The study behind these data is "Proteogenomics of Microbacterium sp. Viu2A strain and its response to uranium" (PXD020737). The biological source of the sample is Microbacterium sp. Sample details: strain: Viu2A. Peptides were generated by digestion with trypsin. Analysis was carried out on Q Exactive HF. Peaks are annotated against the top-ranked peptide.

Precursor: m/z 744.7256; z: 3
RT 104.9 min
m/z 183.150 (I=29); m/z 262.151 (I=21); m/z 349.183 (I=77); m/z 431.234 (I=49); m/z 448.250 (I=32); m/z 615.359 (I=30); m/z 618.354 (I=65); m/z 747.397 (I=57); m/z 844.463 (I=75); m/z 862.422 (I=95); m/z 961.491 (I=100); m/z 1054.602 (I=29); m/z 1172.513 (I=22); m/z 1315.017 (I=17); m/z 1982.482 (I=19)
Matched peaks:
431.234  y4
615.359  y6 +AL
844.463  y8 +TQ
1054.602  y10 +PI
Peptide call: LAELESYDSGLPITQALGQAR
Reliability: tentative, 60%
Observed mass: 2231.155 Da
Probably mixed in: NAGATWVDEEVVVDEGLVSSR [z=3] - y2 262.151, y3 349.183, y4 448.250, y6 618.354, y7 747.397, y8 862.422, y9 961.491